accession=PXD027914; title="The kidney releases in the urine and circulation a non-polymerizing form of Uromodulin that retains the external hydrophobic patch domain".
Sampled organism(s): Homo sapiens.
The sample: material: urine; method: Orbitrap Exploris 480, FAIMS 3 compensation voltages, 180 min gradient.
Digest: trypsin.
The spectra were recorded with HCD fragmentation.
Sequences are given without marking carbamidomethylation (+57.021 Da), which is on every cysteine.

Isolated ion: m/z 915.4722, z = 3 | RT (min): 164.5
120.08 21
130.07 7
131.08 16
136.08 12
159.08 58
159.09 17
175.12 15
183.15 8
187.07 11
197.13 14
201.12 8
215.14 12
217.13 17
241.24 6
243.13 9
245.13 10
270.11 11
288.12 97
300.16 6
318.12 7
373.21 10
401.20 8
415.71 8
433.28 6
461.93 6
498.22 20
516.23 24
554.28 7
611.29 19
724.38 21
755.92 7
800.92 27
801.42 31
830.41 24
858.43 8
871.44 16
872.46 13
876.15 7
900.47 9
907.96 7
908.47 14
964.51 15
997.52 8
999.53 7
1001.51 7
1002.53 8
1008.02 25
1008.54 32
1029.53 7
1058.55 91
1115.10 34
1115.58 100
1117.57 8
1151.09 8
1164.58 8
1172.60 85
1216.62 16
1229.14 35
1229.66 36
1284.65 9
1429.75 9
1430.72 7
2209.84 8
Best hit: TGEIN(deam)ITSIVDREVTPFFIIYCR
Match confidence: 99%
Mods: deamidation on N5; Theoretical neutral mass: 2743.3891 Da; Mass error: +2.1 ppm; Share of listed intensity explained: 78%; Bond coverage: 17 of 22; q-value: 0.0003; Organism: Homo sapiens; Precursor neutral mass: 2743.395 Da
Interpreted peaks: imm(F) 120.08 | a2 131.08 | imm(Y) 136.08 | b2 159.08 | y1 175.12 | internal GE 187.07 | internal IT-H2O 197.13 | internal SI 201.12 | internal IT 215.14 | internal PF-CO 217.13 | internal EI 243.13 | internal PF 245.13 | b3-H2O 270.11 | b3 288.12 | internal GEI 300.16 | y2-NH3 318.12 | a4 373.21 | b4 401.20 | y3 498.22 | b5 516.23 | y4 611.29 | y5 724.38 | y12²⁺ 800.92 | y12²⁺+i 801.42 | y13²⁺ 858.43 | y6 871.44 | y14²⁺ 907.96 | y14²⁺+i 908.47 | y15²⁺ 964.51 | y16-NH3²⁺ 999.53 | y16²⁺ 1008.02 | b10 1029.53 | y17²⁺ 1058.55 | y18²⁺ 1115.10 | y8 1115.58 | y19²⁺ 1172.60 | y9 1216.62 | y20²⁺ 1229.14 | y21-H2O²⁺ 1284.65